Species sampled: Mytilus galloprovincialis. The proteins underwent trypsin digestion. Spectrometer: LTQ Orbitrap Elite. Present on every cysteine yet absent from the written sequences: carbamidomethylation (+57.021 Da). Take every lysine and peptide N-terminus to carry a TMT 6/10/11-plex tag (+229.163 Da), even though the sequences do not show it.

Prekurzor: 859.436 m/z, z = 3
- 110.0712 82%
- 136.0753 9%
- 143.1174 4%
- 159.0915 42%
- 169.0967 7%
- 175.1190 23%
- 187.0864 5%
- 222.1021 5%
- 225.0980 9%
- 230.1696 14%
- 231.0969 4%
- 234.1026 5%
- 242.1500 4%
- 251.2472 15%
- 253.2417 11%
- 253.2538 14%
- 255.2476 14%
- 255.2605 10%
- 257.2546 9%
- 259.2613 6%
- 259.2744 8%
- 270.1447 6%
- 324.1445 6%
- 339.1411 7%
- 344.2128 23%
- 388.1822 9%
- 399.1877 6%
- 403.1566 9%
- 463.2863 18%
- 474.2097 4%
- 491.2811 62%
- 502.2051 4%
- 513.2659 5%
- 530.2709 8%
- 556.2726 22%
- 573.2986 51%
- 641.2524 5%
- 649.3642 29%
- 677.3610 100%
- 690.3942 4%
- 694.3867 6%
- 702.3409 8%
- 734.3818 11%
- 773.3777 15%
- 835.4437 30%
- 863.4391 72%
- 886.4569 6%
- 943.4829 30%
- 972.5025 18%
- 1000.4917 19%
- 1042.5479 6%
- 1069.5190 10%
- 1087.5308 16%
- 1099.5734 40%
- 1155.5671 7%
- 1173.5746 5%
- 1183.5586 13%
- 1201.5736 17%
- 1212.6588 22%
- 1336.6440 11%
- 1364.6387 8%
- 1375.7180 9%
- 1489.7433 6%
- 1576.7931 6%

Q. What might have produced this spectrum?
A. NFWWHSNYLGVGLAEPATER, confident, 99%

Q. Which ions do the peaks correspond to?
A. y1 (175.1190), y5 (573.2986), y6 (702.3409), y7 (773.3777), y8 (886.4569), y9 (943.4829), y10 (1042.5479), y11 (1099.5734), y12 (1212.6588), y13 (1375.7180), y15 (1576.7931), b1 (344.2128), b2 (491.2811), b3 (677.3610), b4 (863.4391), b5 (1000.4917), b6 (1087.5308), b7 (1201.5736), b8 (1364.6387), y3-NH3 (388.1822), y5-NH3 (556.2726), y10-NH3++ (513.2659), b6-H2O (1069.5190), b7-H2O (1183.5586), a2 (463.2863), a3 (649.3642), a4 (835.4437), a5 (972.5025), a7 (1173.5746), a8 (1336.6440), int PA (169.0967), int HS (225.0980), int TE (231.0969), int GLA (242.1500), int PAT (270.1447), int WH (324.1445), int HSN (339.1411), int EPAT (399.1877), int HSNY (502.2051), immonium H (110.0712), immonium Y (136.0753), immonium W (159.0915), intact tag (230.1696)

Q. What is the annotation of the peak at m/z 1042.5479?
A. Assignment for m/z 1042.5479: y10, i.e. the last 10 residues (VGLAEPATER), charge 1+.